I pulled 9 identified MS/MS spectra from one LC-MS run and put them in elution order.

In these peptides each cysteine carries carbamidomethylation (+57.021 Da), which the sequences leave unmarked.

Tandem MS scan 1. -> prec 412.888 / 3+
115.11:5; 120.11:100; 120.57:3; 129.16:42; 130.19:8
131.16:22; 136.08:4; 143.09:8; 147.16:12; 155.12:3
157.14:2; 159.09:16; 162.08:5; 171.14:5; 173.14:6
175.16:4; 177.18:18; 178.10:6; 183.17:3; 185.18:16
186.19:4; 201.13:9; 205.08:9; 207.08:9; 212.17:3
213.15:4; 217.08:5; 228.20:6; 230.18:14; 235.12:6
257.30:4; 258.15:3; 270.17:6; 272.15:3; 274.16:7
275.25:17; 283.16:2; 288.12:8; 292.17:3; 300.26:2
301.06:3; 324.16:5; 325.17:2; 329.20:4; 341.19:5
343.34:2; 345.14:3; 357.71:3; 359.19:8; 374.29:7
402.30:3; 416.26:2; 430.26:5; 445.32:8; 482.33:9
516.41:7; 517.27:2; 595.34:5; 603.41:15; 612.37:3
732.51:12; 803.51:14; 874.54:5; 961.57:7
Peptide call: AGFSAAESAAVKK - firm, 99%
Identified fragments: 120.11: imm. F | 129.16: b2 or y1-H2O | 147.16: y1 | 275.25: y2 | 374.29: y3 | 402.30: y8++ | 416.26: b5-H2O | 445.32: y4 | 516.41: y5 | 517.27: y5 M+1 | 603.41: y6 | 732.51: y7 | 803.51: y8 | 874.54: y9 | 961.57: y10

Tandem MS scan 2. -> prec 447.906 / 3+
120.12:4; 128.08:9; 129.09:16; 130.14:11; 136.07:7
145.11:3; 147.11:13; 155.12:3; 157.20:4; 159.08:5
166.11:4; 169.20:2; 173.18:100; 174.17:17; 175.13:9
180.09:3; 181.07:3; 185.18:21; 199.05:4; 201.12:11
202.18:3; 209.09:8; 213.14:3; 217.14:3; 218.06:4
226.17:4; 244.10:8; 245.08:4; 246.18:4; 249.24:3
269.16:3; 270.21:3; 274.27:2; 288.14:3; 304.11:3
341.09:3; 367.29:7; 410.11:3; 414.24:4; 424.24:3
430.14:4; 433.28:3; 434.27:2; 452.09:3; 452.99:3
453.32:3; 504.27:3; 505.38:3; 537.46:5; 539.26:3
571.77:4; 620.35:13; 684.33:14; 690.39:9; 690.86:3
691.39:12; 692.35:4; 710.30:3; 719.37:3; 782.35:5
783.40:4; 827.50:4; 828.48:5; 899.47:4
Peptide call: SISGVAHSVANTAK - firm, 99%
Identified fragments: 129.09: y1-H2O | 147.11: y1 | 173.18: a2 | 201.12: b2 | 218.06: y2 | 288.14: b3 | 414.24: y8++ | 433.28: y4 | 504.27: y5 | 690.39: y7 | 827.50: y8

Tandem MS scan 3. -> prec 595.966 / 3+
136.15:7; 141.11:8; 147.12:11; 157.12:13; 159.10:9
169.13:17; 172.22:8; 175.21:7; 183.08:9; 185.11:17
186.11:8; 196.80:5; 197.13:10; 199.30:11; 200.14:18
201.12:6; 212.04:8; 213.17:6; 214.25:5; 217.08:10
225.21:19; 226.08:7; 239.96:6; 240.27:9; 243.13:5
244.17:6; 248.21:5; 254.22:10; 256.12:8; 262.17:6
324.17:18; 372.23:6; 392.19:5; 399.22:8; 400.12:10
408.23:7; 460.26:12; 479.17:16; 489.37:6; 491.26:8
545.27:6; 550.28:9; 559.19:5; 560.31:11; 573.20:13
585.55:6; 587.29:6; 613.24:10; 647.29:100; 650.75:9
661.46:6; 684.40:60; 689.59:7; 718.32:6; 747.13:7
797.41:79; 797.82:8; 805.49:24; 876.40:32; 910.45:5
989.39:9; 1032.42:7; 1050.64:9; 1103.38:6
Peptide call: SHPGAYALLASAPAACTK - firm, 99%
Identified fragments: 136.15: imm. Y | 147.12: y1 | 197.13: a2 | 225.21: b2 | 240.27: y4++ | 248.21: y2 | 324.17: y6++ | 399.22: b8++ | 408.23: y3 | 479.17: y4 | 491.26: b10++ | 550.28: y5 | 587.29: y12++ | 613.24: b6 | 647.29: y6 | 684.40: b7 | 718.32: y7 | 797.41: b8 | 805.49: y8 | 876.40: y9 | 910.45: b9 | 989.39: y10 | 1050.64: b11-H2O

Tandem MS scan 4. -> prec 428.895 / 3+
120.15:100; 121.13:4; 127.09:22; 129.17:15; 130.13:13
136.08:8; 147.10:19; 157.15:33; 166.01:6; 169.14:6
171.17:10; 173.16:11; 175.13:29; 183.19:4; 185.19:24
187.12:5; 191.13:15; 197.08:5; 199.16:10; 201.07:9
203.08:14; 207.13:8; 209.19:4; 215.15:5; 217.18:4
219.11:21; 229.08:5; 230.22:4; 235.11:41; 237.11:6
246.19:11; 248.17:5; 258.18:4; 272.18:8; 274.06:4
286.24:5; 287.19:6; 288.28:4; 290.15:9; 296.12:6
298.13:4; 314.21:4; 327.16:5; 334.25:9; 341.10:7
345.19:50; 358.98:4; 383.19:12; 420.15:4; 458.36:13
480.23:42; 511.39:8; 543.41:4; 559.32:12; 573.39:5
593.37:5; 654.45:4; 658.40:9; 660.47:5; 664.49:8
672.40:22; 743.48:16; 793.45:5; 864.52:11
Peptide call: FAAMAEALPHVK - firm, 99%
Identified fragments: 120.15: imm. F | 129.17: y1-H2O | 147.10: y1 | 191.13: a2 | 201.07: b2-H2O | 219.11: b2 | 246.19: y2 | 272.18: b3-H2O | 290.15: b3 | 383.19: y3 | 480.23: y4 | 511.39: b10-H2O++ | 593.37: y5 | 664.49: y6 | 793.45: y7 | 864.52: y8

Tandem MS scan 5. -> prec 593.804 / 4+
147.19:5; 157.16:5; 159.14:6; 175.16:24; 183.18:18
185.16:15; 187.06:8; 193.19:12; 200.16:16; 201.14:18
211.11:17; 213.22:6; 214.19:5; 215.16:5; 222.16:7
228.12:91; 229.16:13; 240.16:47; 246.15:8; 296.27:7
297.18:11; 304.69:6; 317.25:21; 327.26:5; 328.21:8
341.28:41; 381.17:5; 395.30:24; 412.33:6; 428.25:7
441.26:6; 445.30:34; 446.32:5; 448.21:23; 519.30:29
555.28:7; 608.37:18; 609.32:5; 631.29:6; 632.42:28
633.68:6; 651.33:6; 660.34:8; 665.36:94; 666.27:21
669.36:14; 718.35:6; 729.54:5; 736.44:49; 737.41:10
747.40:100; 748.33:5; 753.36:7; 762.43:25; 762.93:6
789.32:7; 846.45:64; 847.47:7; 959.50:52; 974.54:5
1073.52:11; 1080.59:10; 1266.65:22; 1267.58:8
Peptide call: EKPAKPTLEDLDADLAGYQAAR - firm, 99%
Identified fragments: 157.16: y1-H2O | 159.14: y3++ | 175.16: y1 | 228.12: y2-H2O | 240.16: b2-H2O | 246.15: y2 | 304.69: y5++ | 317.25: y3 | 327.26: a3 | 428.25: y4-NH3 | 445.30: y4 | 446.32: y4 M+1 | 555.28: b10++ | 608.37: y5 | 609.32: y5 M+1 | 632.42: y12++ | 651.33: b6 | 660.34: b12-H2O++ | 665.36: y6 | 666.27: y6 M+1 | 669.36: b12++ | 718.35: y7-H2O | 736.44: y7 | 737.41: y7 M+1 | 762.43: b14++

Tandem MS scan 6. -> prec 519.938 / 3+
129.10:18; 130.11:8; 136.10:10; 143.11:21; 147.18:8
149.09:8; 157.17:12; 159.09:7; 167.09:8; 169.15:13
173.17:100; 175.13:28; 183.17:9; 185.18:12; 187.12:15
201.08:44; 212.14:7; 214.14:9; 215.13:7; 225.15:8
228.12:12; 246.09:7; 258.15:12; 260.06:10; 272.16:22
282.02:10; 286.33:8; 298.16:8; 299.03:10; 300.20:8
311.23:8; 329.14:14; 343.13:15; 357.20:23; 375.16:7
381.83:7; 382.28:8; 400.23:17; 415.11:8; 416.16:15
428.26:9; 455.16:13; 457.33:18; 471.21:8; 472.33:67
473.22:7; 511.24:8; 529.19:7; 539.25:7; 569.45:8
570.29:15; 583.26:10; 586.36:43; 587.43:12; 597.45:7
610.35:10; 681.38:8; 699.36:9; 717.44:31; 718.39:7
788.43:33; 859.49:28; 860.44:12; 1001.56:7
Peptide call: SLAAVDAAAAMNPSLR - firm, 99%
Identified fragments: 157.17: y1-H2O | 173.17: a2 | 175.13: y1 | 183.17: b2-H2O | 201.08: b2 | 272.16: b3 | 343.13: b4 | 357.20: y3-H2O | 375.16: y3 | 472.33: y4 | 473.22: y4 M+1 | 539.25: b6-H2O | 583.26: b13-H2O++ | 586.36: y5 | 587.43: y5 M+1 | 610.35: b7-H2O | 681.38: b8-H2O | 699.36: b8 | 717.44: y6 | 718.39: y6 M+1 | 788.43: y7 | 859.49: y8 | 860.44: y8 M+1 | 1001.56: y10

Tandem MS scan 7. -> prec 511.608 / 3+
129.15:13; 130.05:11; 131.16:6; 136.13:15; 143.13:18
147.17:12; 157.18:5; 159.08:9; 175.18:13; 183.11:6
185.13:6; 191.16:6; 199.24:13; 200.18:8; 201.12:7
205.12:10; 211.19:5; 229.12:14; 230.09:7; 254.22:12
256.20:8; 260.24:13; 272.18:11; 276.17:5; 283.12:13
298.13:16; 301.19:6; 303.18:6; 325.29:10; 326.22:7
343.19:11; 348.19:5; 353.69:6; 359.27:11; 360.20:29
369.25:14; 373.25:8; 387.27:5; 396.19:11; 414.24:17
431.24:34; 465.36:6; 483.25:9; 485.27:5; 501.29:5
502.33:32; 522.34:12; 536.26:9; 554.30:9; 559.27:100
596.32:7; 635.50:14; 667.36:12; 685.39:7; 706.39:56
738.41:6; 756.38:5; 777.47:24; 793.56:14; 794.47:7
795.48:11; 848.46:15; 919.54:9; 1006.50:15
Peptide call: AALSALSAAAFGAAGQR - firm, 99%
Identified fragments: 143.13: b2 | 157.18: y1-H2O | 175.18: y1 | 256.20: b3 | 303.18: y2 | 325.29: b4-H2O | 343.19: b4 or b8++ | 353.69: y7++ | 360.20: y3 | 396.19: b5-H2O | 414.24: b5 or b10++ | 431.24: y4 | 485.27: y5-NH3 | 502.33: y5 | 559.27: y6 | 667.36: b8-H2O | 685.39: b8 | 706.39: y7 | 738.41: b9-H2O | 756.38: b9 | 777.47: y8 | 848.46: y9 | 919.54: y10 | 1006.50: y11

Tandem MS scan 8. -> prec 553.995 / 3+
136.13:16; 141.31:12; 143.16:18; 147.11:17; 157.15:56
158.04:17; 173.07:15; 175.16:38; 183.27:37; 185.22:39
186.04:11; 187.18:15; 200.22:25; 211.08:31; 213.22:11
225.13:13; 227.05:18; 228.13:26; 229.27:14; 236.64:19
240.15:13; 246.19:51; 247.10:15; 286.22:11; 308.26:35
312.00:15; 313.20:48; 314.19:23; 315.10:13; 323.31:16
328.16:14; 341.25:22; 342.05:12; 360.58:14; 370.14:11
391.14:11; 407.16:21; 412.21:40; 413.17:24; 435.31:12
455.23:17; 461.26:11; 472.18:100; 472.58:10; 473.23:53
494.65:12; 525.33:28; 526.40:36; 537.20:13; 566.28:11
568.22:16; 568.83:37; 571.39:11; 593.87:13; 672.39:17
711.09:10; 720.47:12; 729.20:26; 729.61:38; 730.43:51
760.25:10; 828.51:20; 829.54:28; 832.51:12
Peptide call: ALQVLPPLVGTVPEAR - firm, 99%
Identified fragments: 157.15: a2 or y1-H2O | 175.16: y1 | 185.22: b2 | 228.13: y2-H2O | 236.64: y4++ | 246.19: y2 | 286.22: y5++ | 313.20: b3 | 412.21: b4 | 455.23: y4-NH3 | 472.18: y4 | 525.33: b5 | 568.83: y11++ | 571.39: y5 | 672.39: y6 | 828.51: y8 | 832.51: b8

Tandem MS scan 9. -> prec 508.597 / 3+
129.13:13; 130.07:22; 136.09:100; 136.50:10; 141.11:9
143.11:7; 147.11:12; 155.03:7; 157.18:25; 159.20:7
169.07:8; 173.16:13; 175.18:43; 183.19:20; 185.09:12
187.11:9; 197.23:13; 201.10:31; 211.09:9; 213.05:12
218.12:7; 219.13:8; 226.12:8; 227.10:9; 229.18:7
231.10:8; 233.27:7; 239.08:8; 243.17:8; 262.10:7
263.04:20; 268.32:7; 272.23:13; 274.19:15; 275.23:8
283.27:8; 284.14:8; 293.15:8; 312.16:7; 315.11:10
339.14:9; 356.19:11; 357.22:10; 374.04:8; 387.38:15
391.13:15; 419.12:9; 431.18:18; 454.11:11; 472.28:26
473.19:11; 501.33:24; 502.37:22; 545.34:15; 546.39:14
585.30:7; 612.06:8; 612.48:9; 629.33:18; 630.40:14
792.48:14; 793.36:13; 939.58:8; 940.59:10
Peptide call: EAEAAIFYQNLVR - firm, 99%
Identified fragments: 136.09: imm. Y | 157.18: y1-H2O | 173.16: a2 | 175.18: y1 | 201.10: b2 | 274.19: y2 | 284.14: b6-H2O++ | 293.15: b6++ | 312.16: b3-H2O | 387.38: y3 | 472.28: b5 | 473.19: b5 M+1 | 501.33: y4 | 585.30: b6 | 629.33: y5 | 792.48: y6 | 939.58: y7

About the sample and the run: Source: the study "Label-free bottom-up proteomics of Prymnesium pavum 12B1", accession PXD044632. The sample was sourced from Prymnesium parvum. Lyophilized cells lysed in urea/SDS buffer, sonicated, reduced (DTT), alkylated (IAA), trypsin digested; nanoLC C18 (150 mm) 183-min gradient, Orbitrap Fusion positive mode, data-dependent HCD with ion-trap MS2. Sample details: strain: 12B1; material: lyophilized cell pellet; extract: tryptic peptides (urea/SDS lysate). Protease for the digest: trypsin. Fragmentation by HCD; spectra measured on Orbitrap Fusion. Low-resolution MS/MS; allow 0.5 m/z on fragment masses.